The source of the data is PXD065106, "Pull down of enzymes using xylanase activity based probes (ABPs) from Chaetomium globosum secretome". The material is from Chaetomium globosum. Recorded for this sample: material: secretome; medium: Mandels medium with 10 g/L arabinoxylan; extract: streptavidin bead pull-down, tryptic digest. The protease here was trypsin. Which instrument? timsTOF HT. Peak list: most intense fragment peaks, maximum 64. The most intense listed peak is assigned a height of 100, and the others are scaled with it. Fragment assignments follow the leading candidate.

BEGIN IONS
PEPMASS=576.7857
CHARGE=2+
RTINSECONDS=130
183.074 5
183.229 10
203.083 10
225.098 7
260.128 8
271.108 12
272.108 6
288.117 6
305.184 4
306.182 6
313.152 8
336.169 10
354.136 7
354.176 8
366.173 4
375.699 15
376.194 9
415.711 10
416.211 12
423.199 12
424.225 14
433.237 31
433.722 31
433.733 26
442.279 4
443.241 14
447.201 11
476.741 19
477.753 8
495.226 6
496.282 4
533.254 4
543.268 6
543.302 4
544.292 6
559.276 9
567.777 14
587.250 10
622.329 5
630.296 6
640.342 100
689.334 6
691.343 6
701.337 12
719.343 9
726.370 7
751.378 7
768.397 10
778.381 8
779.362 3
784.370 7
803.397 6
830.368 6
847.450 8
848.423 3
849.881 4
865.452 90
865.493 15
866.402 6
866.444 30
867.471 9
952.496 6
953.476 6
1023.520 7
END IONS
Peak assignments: 305.184 -> y3 +SAK, 640.342 -> y6 +PTH, 768.397 -> y7 +Q, 865.452 -> y8 +P, 433.237 -> y8^2, 952.496 -> y9 +S, 476.741 -> y9^2, 1023.520 -> y10 +A, 288.117 -> b3 +(ac)-SAS, 424.225 -> y4-H2O, 622.329 -> y6-H2O, 751.378 -> y7-NH3, 375.699 -> y7-H2O^2, 376.194 -> y7-NH3^2, 847.450 -> y8-H2O, 848.423 -> y8-NH3, 183.074 -> b2-H2O, 495.226 -> b5-H2O, 830.368 -> b8-H2O, 260.128 -> a3, 567.777 -> precursor-H2O^2, 225.098 -> internal HS, 313.152 -> internal SPQ, 423.199 -> internal PTHS
Ranked matches:
1) (ac)-SASPQPTHSAK | 99%
Modifications: acetylation on the N-terminus
Molecular formula: C48H77N15O18
Theoretical neutral mass: 1151.5571 Da
Precursor mass error: -0.2 ppm
Share of listed intensity explained: 52%
Cleavages seen: 6 of 10
Observed mass: 1151.557 Da
Residues the ladder does not order: P6-H8, S9-K11